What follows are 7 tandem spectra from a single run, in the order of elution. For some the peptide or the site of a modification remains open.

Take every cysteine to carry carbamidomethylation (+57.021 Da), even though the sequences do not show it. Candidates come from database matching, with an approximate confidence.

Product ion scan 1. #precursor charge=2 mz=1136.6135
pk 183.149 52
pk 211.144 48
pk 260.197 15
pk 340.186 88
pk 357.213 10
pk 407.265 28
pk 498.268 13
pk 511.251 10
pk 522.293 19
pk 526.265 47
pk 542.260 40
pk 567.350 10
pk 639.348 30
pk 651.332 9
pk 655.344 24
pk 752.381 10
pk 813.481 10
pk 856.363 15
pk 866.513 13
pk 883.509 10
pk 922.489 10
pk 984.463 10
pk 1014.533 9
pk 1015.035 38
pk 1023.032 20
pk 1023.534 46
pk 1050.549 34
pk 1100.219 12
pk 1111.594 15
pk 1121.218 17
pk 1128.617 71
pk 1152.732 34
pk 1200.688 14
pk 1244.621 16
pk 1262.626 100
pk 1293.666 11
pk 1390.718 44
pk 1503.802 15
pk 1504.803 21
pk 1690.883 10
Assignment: KVPLEW[Oxidation]IKPDGAGLTEDFIK
Certainty: 70%
Matched peaks: y12 at 1262.63 | internal-PLE at 340.19 | b2-NH3 at 211.14 | y18²⁺+i at 1023.53 | y13 at 1390.72 | internal-PLEW[Oxidation] at 542.26 | y10 at 1050.55 | y3 at 407.27 | internal-PLEW[Oxidation]I at 655.34 | y14+i at 1504.80 | y18²⁺ at 1023.03 | y4 at 522.29 | y12-H2O at 1244.62 | y14 at 1503.80 | y2 at 260.20 | y8 at 922.49 | internal-PDGAGL at 511.25 | b5 at 567.35 | y6 at 752.38 | y5 at 651.33

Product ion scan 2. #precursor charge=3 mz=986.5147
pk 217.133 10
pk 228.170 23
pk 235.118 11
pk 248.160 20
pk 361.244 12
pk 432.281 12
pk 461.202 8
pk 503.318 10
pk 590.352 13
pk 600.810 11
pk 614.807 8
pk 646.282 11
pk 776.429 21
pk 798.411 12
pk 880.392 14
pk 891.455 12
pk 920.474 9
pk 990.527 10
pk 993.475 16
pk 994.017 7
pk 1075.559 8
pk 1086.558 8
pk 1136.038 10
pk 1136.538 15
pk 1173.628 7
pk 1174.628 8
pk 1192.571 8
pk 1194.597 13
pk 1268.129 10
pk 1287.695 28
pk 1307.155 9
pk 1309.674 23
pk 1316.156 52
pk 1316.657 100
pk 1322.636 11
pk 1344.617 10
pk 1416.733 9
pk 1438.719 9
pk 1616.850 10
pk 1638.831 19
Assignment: VVKPFTDANPHITVEPTVVDWSAALTK plus a sodium ion in place of a proton (+21.982 Da), site not determined
Certainty: 40%
Matched peaks: y24²⁺+i at 1316.66 | y24²⁺ at 1316.16 | y12 at 1287.70 | y7 at 776.43 | y2 at 248.16 | y15 at 1638.83 | y6 at 590.35 | y8 at 891.46 | y4 at 432.28 | y3 at 361.24 | internal-PFTDAN at 646.28 | y5 at 503.32 | y9 at 990.53 | y24-H2O²⁺ at 1307.16 | y13 at 1438.72 | y25³⁺ at 920.47 | internal-PFTD at 461.20

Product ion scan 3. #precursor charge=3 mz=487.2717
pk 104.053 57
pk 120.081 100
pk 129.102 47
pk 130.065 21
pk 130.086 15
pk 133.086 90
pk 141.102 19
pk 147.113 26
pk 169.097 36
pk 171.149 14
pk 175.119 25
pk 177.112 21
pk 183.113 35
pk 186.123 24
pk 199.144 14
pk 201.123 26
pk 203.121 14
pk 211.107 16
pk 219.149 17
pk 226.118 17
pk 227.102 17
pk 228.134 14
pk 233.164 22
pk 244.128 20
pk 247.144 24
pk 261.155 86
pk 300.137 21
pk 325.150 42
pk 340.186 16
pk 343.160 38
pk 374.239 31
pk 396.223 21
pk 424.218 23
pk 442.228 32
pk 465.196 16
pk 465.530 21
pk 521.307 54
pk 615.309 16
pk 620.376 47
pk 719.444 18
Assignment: QVN[Deamidated]VPAMVVFINK
Certainty: 55%
Lower-ranked matches: Q[Deamidated]VNVPAMVVFINK [40%]
Matched peaks, assuming the first: imm. F at 120.08 | y2 at 261.16 | imm. M at 104.05 | y4 at 521.31 | y1-H2O at 129.10 | y5 at 620.38 | b3-H2O at 325.15 | b3 at 343.16 | internal-PA at 169.10 | b4 at 442.23 | y3 at 374.24 | y1 at 147.11 | internal-VF at 247.14 | b4-H2O at 424.22 | internal-PAM at 300.14 | y2-NH3 at 244.13 | internal-PA-CO at 141.10 | y6 at 719.44 | internal-VF-CO at 219.15 | b2-NH3 at 211.11 | y1-NH3 at 130.09 | b2 at 228.13 | internal-VV at 199.14 | internal-VV-CO at 171.15

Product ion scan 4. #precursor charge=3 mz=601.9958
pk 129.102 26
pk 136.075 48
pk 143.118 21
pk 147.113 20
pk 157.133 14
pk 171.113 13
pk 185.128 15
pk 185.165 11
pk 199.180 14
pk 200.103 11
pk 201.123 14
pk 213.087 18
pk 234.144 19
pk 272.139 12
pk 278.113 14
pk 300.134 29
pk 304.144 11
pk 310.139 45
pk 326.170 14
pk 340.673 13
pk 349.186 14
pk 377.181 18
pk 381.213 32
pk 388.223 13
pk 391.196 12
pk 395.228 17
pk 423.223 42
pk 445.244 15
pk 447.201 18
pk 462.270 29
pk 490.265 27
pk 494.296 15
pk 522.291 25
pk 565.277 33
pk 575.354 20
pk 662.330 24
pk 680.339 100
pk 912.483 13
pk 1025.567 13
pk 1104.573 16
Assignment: LGYGVLPPDLVPW[Oxidation]FSK
Certainty: 70%
Lower-ranked matches: LGYGVLPPDLVP[Oxidation]WFSK [5%]
Matched peaks, assuming the first: y5 at 680.34 | imm. Y at 136.08 | internal-PPD at 310.14 | internal-LPPD at 423.22 | y4-H2O at 565.28 | y3 at 381.21 | internal-PW[Oxidation] at 300.13 | a5 at 462.27 | b5 at 490.27 | y1-H2O at 129.10 | internal-PPDLV at 522.29 | y5-H2O at 662.33 | a2 at 143.12 | y1 at 147.11 | y2 at 234.14 | internal-PW[Oxidation]F at 447.20 | internal-PD at 213.09 | internal-GYGV at 377.18 | y9 at 1104.57 | internal-PDL at 326.17 | internal-GYG at 278.11 | y5²⁺ at 340.67 | b10 at 1025.57 | b2 at 171.11 | b9 at 912.48 | internal-PW[Oxidation]-CO at 272.14 | b4 at 391.20

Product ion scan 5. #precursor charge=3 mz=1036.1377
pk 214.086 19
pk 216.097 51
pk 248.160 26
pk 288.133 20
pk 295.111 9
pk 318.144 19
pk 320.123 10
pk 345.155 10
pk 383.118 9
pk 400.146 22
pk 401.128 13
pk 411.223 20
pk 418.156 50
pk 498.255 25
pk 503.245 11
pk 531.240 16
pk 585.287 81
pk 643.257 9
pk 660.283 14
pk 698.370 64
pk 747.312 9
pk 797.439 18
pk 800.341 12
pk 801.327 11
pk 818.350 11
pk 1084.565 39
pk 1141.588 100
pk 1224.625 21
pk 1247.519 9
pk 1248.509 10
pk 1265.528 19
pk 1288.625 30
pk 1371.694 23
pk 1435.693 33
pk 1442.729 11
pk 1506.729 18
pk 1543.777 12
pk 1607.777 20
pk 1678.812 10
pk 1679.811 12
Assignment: NTSDIESAFGDGAYATAFM[Oxidation]GPW[Trp->Kynurenin]VISSYTK
Certainty: 90%
Matched peaks: y10 at 1141.59 | y5 at 585.29 | y6 at 698.37 | b2 at 216.10 | b4 at 418.16 | y9 at 1084.57 | y12 at 1435.69 | y11 at 1288.63 | y2 at 248.16 | y4 at 498.26 | y12-CH4SO at 1371.69 | b4-H2O at 400.15 | y11-CH4SO at 1224.63 | internal-PW[Trp->Kynurenin] at 288.13 | y3 at 411.22 | y14 at 1607.78 | b13 at 1265.53 | y13 at 1506.73 | y7 at 797.44 | b5 at 531.24 | b6 at 660.28 | b4-NH3 at 401.13 | y14-CH4SO at 1543.78 | y15+i at 1679.81 | b8-H2O at 800.34 | b8 at 818.35 | y13-CH4SO at 1442.73 | b8-NH3 at 801.33 | a5 at 503.25 | internal-FGD at 320.12 | b13-NH3 at 1248.51 | internal-GPW[Trp->Kynurenin] at 345.16 | y15 at 1678.81 | b6-NH3 at 643.26 | b13-H2O at 1247.52 | internal-FM[Oxidation] at 295.11 | b7 at 747.31

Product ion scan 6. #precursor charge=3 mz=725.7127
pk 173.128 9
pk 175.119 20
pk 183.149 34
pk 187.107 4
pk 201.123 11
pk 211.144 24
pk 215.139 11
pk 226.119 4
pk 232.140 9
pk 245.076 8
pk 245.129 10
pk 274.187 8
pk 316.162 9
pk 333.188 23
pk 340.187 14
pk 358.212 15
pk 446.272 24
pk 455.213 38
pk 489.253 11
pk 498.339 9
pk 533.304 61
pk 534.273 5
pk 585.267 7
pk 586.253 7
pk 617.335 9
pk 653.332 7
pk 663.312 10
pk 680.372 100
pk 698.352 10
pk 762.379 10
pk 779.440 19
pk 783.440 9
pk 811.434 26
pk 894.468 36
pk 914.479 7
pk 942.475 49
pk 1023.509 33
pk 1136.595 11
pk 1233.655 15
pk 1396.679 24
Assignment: EVD[Dehydrated]KPFLMPIEDVFSITGR
Certainty: 45%
Lower-ranked matches: E[Dehydrated]VDKPFLMPIEDVFSITGR [40%]
Matched peaks, assuming the first: y6 at 680.37 | y5 at 533.30 | b8 at 942.48 | internal-PIED at 455.21 | y8 at 894.47 | internal-PI-CO at 183.15 | y9 at 1023.51 | b7 at 811.43 | internal-PI at 211.14 | b12 at 1396.68 | y4 at 446.27 | y3 at 333.19 | y1 at 175.12 | y7 at 779.44 | y11 at 1233.66 | internal-PFL at 358.21 | internal-PIE at 340.19 | a2 at 201.12 | internal-PFLM at 489.25 | y10 at 1136.60 | internal-IT at 215.14 | internal-PF at 245.13 | b6 at 698.35 | a7 at 783.44 | y2 at 232.14 | y3-NH3 at 316.16 | y16³⁺ at 617.34 | internal-ED at 245.08 | a8 at 914.48 | internal-D[Dehydrated]K at 226.12

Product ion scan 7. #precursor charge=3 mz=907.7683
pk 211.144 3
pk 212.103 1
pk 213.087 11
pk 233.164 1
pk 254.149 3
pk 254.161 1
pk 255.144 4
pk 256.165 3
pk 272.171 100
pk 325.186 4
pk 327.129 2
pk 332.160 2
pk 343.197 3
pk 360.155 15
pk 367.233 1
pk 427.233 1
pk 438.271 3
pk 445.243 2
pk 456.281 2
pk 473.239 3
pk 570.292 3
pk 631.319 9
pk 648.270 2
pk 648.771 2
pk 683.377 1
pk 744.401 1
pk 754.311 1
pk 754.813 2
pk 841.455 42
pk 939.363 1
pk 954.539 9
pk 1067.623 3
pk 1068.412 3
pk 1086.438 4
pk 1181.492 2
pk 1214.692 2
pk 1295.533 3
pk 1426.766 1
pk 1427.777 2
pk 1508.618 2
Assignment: AIASLVSDEELNPDFILPLPFDPR with an iron(III) ion in place of three protons (+52.911 Da) (unlocalised)
Certainty: 90%
Matched peaks: y2 at 272.17 | y7 at 841.46 | internal-PDF at 360.16 | internal-PD at 213.09 | y5 at 631.32 | y8 at 954.54 | b4-H2O at 325.19 | y2-NH3 at 255.14 | internal-LP at 211.14 | y9 at 1067.62 | b10 at 1068.41 | b12 at 1295.53 | internal-PLPFD at 570.29 | b3 at 256.17 | internal-PDFI at 473.24 | b4 at 343.20 | b5-H2O at 438.27 | b11 at 1181.49 | b5 at 456.28 | y10 at 1214.69 | y12+i at 1427.78 | internal-NPD at 327.13 | y12 at 1426.77 | y2-H2O at 254.16 | y6 at 744.40 | internal-PDFILP at 683.38 | b9 at 939.36 | internal-NP at 212.10

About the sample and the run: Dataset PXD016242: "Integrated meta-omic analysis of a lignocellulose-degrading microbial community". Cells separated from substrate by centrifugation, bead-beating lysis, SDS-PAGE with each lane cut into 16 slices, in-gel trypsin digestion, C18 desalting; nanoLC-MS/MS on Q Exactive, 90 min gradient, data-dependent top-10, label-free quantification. Experimental condition: organism: SEM1b microbial consortium (Ruminiclostridium thermocellum, Coprothermobacter proteolyticus, Methanothermobacter thermautotrophicus and others); material: cells from culture; medium: spruce cellulose medium; time: 13 h. Proteins were subjected to digestion with trypsin. Tandem mass spectra were obtained on Q Exactive by means of HCD fragmentation.